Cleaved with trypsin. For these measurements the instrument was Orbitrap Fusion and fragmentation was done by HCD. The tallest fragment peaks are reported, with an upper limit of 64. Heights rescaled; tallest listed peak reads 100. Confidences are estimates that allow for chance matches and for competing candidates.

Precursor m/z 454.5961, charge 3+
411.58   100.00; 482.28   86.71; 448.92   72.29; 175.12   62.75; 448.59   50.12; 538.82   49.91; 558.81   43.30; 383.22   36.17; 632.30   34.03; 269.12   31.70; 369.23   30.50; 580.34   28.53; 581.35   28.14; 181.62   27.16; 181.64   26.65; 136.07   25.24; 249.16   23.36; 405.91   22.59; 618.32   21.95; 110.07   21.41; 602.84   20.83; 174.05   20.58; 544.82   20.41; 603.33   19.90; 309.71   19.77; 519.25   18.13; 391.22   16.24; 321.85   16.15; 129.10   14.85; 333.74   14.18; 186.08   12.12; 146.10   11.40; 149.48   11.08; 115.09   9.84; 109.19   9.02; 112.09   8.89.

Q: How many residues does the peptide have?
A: Residue count: 11.

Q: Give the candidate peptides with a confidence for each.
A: ERIPERVVHAR, 99%

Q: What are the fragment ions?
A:
y1 +R	175.12
y3 +HA	383.22
y4 +V	482.28
y5 +V	581.35
y6(2+) +R	369.23
y8(3+) +PE	321.85
y9(2+) +I	538.82
y10(3+) +R	411.58
b6(2+)	391.22
b9(2+) +VVH	558.81
b2-NH3	269.12
parent-H2O(3+)	448.59
parent-NH3(3+)	448.92
immonium H	110.07
immonium R-NH3	112.09